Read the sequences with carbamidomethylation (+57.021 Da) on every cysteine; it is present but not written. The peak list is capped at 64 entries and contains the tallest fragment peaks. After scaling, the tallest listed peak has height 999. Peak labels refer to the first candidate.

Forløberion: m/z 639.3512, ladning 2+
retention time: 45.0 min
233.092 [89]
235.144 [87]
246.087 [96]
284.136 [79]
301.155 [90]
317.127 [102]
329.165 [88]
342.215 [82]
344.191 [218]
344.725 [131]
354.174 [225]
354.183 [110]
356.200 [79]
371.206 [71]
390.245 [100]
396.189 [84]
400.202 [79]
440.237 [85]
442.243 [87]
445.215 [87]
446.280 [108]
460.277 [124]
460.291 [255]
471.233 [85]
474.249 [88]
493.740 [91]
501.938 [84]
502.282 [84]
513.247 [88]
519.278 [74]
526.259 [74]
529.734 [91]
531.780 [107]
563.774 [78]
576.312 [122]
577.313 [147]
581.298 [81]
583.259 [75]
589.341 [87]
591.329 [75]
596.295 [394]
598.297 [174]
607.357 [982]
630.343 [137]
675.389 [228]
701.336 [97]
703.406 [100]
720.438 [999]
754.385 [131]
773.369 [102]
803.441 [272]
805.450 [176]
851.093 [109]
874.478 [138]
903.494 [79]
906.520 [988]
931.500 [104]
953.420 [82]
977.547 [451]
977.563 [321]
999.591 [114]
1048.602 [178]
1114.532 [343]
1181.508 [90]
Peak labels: y6 720.44, y7 906.52, y5 607.36, y8 977.56, y4 460.29, b5-H2O 354.17, y9 1048.60, prec-H2O 2+ 630.34, y6-NH3 703.41, b4 301.16, internal-AAW 329.17, y5-H2O 589.34, y3-NH3 342.22, internal-AAAW 400.20
Leading candidate: ASAAAWIFTIAR
Confidence in the match: near certain, 99%
Modified residues: none
Molecular formula: C60H92N16O15
Theoretical neutral mass: 1276.6928 Da
Precursor mass error: -3.9 ppm
Bonds covered: 6 of 11
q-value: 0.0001

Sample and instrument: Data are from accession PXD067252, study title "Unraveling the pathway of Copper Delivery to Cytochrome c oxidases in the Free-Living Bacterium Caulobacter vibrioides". Source organism: Caulobacter vibrioides NA1000. Experimental condition: strain: NA1000; material: whole cells. Digestion enzyme: trypsin. Recorded on timsTOF Pro.